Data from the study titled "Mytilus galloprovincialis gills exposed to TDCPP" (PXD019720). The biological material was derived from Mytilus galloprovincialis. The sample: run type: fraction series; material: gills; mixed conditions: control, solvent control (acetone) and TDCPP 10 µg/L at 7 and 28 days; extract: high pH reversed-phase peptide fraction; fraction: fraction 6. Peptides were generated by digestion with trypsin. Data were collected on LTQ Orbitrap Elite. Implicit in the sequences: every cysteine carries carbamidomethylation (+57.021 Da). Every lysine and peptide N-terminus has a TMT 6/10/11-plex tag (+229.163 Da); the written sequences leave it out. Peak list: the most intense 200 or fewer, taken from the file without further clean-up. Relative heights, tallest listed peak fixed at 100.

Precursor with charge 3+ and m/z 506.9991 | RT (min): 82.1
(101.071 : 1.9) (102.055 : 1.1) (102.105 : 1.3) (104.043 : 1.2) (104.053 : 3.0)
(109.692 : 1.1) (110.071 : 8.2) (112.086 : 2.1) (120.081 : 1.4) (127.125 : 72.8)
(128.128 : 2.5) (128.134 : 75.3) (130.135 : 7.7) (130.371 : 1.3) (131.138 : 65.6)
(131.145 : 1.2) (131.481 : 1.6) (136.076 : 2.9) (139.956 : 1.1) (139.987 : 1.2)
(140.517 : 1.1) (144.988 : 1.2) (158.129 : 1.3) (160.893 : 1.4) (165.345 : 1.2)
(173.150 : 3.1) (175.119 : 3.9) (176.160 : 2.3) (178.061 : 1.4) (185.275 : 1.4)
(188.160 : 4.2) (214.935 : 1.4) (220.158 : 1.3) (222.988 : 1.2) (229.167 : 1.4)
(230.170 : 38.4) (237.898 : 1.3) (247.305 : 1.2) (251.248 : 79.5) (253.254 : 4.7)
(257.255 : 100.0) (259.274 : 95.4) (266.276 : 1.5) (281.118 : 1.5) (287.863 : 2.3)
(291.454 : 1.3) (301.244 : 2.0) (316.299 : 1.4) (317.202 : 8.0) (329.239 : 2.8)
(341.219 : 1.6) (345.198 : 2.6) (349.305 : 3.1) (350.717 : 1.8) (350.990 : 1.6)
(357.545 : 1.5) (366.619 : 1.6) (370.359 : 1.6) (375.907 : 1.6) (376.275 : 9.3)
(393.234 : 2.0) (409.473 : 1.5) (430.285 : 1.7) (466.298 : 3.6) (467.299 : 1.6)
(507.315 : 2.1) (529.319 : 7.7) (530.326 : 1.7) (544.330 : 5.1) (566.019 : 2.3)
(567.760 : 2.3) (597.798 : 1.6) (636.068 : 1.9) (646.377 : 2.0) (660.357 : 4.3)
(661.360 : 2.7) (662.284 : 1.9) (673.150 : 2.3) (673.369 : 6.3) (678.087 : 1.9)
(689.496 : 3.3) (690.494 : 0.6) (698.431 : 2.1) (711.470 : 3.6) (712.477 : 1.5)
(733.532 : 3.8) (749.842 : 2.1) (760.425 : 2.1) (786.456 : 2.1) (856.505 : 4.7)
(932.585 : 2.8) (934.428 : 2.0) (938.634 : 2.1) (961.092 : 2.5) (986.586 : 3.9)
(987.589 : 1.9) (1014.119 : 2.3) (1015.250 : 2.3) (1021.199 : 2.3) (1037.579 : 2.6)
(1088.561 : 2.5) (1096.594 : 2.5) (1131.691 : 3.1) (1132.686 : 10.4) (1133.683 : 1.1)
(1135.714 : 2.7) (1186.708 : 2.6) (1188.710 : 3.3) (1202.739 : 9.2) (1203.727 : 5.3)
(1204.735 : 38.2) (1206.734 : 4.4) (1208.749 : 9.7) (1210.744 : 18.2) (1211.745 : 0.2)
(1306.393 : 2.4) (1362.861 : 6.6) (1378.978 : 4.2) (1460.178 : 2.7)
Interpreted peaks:
- 376.275: y1 +K
- 733.532: y2 +K
- 317.202: b1 +S
- 430.285: b2 +I
- 544.330: b3 +N
- 673.369: b4 +E
- 786.456: b5 +L
- 102.055: immonium E
- 230.170: cleaved tag
- 127.125: reporter
- 128.128: reporter
- 128.134: reporter
- 130.135: reporter
- 131.138: reporter
- 131.145: reporter
Best hit: SINELKK, 0.90
Elemental formula: C60[13C]12H126N13[15N]3O18 | Calculated monoisotopic mass: 1517.9750 Da | Error: +0.3 ppm | Matched intensity: 34% | Bonds covered: 6 of 6 | Source protein: Alanine--tRNA ligase (MGAL_10B044432, A0A8B6C9A5) | Protein positions: 769-775 | Precursor neutral mass: 1517.975 Da | Order not shown by the fragments: none